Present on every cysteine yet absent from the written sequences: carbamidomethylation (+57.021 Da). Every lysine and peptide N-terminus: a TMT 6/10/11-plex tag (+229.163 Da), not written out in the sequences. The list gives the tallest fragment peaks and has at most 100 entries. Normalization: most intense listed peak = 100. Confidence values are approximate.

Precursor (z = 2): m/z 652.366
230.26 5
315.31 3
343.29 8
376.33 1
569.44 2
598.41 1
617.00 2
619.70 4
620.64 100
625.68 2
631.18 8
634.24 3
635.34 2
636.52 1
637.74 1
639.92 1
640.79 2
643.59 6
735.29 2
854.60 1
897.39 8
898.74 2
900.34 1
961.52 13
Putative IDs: {"IPEIQATM(+15.99)R": "highly likely, 90%"}
Modified residues: oxidation on M8
Chemical formula: C53[13C]4H99N14[15N]O17S
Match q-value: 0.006
Order not fixed by the main ion series: P2-E3, I4-R9
What each peak is: {"a1+": 315.31, "b1+": 343.29, "b3+": 569.44, "prec-H2O++": 643.59, "y8+": 961.52}

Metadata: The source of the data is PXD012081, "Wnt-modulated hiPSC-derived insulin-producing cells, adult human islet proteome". Source species: Homo sapiens. Sample details: run type: fraction series; material: hiPSC-derived pancreatic endocrine cells and adult pancreatic islets (mixed in TMT pool); extract: basic pH reversed-phase peptide fraction. Proteolysis: trypsin. Peptides were fragmented with CID and the spectra were recorded on Orbitrap Fusion. Fragment masses are of low resolution, good to about 0.5 m/z.